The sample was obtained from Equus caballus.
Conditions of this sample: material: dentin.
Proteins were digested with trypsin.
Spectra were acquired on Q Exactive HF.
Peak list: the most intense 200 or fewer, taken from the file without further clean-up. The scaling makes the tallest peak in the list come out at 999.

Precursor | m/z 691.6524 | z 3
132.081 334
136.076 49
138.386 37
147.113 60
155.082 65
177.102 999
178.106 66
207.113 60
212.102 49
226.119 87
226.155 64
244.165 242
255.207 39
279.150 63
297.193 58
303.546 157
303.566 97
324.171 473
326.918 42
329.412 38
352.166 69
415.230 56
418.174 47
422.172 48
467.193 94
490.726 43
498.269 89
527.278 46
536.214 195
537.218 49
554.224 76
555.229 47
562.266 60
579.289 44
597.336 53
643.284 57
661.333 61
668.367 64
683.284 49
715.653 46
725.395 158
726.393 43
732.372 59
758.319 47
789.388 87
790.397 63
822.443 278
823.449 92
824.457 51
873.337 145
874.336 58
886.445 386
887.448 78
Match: (cam)-FFDSFGDLSNPGAVM(ox)GNPK
Confidence: likely, 75%
Alternative assignments: something unlisted (long shot, 25%)
Fragment annotation: 147.113 is y1, 155.082 is PG internal, 177.102 is a1, 178.106 is a1 M+1, 212.102 is NP internal, 226.119 is PGA internal, 226.155 is y2-H2O, 244.165 is y2, 324.171 is a2, 352.166 is b2, 415.230 is y4, 418.174 is VM(ox)GN internal, 467.193 is b3, 498.269 is y5-CH4SO, 536.214 is b4-H2O, 537.218 is b4-H2O M+1, 554.224 is b4, 555.229 is b4 M+1, 562.266 is y5, 597.336 is y6-CH4SO, 661.333 is y6, 683.284 is b5-H2O, 725.395 is y8-CH4SO, 726.393 is y8-CH4SO M+1, 732.372 is y7, 758.319 is b6, 789.388 is y8, 790.397 is y8 M+1, 822.443 is y9-CH4SO, 823.449 is y9-CH4SO M+1, 824.457 is y9-CH4SO M+2, 873.337 is b7, 874.336 is b7 M+1, 886.445 is y9, 887.448 is y9 M+1